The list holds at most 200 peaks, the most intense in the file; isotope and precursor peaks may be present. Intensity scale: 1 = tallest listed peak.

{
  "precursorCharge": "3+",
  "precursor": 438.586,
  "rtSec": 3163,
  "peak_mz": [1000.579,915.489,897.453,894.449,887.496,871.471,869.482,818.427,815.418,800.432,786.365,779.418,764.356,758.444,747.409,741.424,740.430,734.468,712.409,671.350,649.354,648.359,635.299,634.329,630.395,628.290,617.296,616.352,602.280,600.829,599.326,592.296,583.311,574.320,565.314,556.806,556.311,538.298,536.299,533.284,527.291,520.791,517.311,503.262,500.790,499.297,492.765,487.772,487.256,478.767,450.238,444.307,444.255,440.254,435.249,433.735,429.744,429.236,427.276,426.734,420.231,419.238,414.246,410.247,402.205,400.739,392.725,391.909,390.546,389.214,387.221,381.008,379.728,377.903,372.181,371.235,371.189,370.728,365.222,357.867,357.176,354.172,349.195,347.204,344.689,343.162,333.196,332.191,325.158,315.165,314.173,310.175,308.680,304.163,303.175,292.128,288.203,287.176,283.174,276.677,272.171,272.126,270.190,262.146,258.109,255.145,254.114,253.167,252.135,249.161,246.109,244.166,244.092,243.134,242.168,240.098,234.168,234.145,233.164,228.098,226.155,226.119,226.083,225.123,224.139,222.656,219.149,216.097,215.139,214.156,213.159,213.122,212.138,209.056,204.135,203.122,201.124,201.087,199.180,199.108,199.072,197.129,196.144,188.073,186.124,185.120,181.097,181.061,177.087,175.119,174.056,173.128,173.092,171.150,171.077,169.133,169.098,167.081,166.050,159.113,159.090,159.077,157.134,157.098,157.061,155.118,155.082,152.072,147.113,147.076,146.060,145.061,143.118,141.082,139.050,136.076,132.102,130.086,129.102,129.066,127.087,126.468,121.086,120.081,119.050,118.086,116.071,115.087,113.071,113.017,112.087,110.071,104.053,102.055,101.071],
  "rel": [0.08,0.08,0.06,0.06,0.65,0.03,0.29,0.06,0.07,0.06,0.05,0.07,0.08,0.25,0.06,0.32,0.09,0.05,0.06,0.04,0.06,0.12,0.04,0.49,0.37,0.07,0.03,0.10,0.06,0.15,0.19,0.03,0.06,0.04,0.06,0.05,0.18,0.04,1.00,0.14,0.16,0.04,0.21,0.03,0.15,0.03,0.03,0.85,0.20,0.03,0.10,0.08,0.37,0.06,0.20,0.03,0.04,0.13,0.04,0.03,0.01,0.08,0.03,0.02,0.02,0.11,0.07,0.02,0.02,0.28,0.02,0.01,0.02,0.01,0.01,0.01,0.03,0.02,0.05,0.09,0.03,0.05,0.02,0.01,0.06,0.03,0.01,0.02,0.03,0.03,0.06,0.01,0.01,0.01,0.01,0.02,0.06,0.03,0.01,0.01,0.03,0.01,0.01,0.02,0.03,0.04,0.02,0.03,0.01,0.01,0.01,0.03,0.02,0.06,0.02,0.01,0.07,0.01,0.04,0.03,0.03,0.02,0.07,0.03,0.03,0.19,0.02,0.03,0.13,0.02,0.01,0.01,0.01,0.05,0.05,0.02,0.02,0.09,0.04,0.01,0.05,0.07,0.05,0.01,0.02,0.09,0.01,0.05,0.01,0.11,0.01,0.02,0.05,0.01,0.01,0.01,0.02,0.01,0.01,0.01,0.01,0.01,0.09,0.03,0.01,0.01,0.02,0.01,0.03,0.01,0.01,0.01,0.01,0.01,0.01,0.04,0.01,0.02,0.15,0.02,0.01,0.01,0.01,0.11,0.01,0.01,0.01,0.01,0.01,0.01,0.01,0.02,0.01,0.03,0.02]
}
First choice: LAELEQLKGQGK
Est. probability: 99%
PTMs: none
Elemental formula: C57H100N16O19
Calculated mass: 1312.7351 Da
Bond coverage: 11 of 11
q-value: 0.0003
Protein's organism: Mus musculus
Measured neutral mass: 1312.736 Da
Termini: one end was not made by the enzyme
Residues the ladder does not order: none
Labelled peaks:
147.113: y1
204.135: y2
332.191: y3
389.214: y4
517.311: y5
630.395: y6
758.444: y7
379.728: y7^2
887.496: y8
444.255: y8^2
1000.579: y9
500.790: y9^2
565.314: y10^2
600.829: y11^2
314.173: b3
129.102: y1-H2O
130.086: y1-NH3
186.124: y2-H2O
315.165: y3-NH3
741.424: y7-NH3
869.482: y8-H2O
435.249: y8-H2O^2
556.311: y10-H2O^2
157.134: a2
101.071: Q immonium
102.055: E immonium

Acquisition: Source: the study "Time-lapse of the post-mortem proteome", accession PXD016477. The biological material was derived from Mus musculus. The protease used was trypsin. Acquisition instrument: Q Exactive.